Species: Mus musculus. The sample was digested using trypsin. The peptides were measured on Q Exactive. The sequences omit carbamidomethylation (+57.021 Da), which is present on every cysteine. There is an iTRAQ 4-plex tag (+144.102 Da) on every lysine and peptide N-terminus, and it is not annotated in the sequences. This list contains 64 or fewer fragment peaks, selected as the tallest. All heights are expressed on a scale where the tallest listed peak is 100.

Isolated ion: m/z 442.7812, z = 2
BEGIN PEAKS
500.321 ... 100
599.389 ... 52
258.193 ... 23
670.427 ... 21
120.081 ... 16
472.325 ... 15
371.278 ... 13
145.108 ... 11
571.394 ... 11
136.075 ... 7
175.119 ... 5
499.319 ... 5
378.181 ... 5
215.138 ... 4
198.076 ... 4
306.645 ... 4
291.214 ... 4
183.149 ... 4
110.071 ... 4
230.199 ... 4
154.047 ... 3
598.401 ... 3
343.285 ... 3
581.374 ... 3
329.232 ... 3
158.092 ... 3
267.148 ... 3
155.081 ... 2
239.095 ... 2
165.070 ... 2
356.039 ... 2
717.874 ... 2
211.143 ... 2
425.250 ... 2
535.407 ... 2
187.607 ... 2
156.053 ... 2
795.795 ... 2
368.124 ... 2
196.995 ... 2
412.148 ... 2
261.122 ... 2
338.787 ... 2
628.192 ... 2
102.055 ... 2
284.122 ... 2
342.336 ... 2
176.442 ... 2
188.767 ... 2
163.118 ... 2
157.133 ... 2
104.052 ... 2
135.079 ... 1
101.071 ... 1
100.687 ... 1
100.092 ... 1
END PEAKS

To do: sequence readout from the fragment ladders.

Precursor (2+) at m/z 442.7812: neutral mass 883.548 Da.

b ions in order from the N-terminus, measured from a proton (1.007):
b1 258.193: +257.186 = L/I with the terminal +144.10
b2 371.278: +113.085 = L/I
b3 500.321: +129.043 = E
b4 599.389: +99.068 = V
b5 670.427: +71.038 = A
Subtracting water and the last b ion from MH+: 196.12 = possibly P + V

What the steps support is LLEVA<gap 196.12>; they leave the rest open. Mass does not tell L from I, so L stands for either.

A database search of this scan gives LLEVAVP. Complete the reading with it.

The gap of 196.12 is VP, calculated 196.121.
Whole peptide: calculated 883.550 Da, measured 883.548.

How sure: 90%
Fragment assignments:
- 500.321: b3
- 599.389: b4
- 258.193: b1
- 670.427: b5
- 472.325: a3
- 371.278: b2
- 145.108: tag ion
- 571.394: a4
- 215.138: y2
- 230.199: a1
- 343.285: a2
- 581.374: b4-H2O
- 102.055: imm E